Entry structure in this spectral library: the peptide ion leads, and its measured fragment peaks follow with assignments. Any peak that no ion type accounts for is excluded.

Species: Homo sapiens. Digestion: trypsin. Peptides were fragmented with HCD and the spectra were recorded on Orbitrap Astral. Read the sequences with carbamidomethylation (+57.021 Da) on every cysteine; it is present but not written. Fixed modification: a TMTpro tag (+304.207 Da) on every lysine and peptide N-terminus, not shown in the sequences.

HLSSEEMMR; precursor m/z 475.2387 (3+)
110.071/167 = immonium H
158.092/55 = y1-NH3
173.129/29 = int(LS-CO)
175.118/243 = y1
201.123/31 = int(LS)
217.081/39 = int(SE)
221.640/385 = b1^2
259.092/39 = int(EE)
278.181/86 = b2^2
289.132/57 = y2-NH3
305.214/112 = tag ion
306.160/39 = y2
312.693/99 = b3-H2O^2
321.698/138 = b3^2
346.122/49 = int(SEE)
365.214/22 = b4^2
414.277/355 = a1
433.155/35 = int(SSEE)
437.200/166 = y3
442.273/1000 = b1
485.250/36 = b6-H2O^2
548.233/48 = y4-H2O
566.242/231 = y4
677.272/32 = y5-H2O
695.282/144 = y5
782.318/343 = y6
851.336/39 = y7-H2O
869.348/595 = y7
982.434/106 = y8
How sure: confident, 99%

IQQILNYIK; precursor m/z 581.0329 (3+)
136.076/310 = immonium Y
305.213/52 = tag ion
390.306/78 = a1
418.298/350 = b1
451.318/628 = y1
504.280/51 = int(ILNY)
546.356/407 = b2
564.404/534 = y2
674.418/1000 = b3
841.509/121 = y4
How sure: confident, 99%

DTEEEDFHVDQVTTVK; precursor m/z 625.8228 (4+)
110.071/410 = immonium H
120.081/62 = immonium F
185.093/75 = int(TT-H2O)
203.102/77 = int(TT)
305.214/88 = tag ion
352.159/74 = int(HVD)
420.242/79 = b1
451.319/1000 = y1
521.291/113 = b2
550.386/388 = y2
621.567/70 = p-NH3^4
645.284/105 = b8-H2O^2
650.329/150 = b3
651.434/289 = y3
654.285/295 = b8^2
703.822/212 = b9^2
752.483/72 = y4
761.333/462 = b10^2
779.376/115 = b4
825.362/462 = b11^2
874.897/77 = b12^2
966.951/64 = b14-H2O^2
1023.442/215 = b6
1170.503/183 = b7
How sure: confident, 99%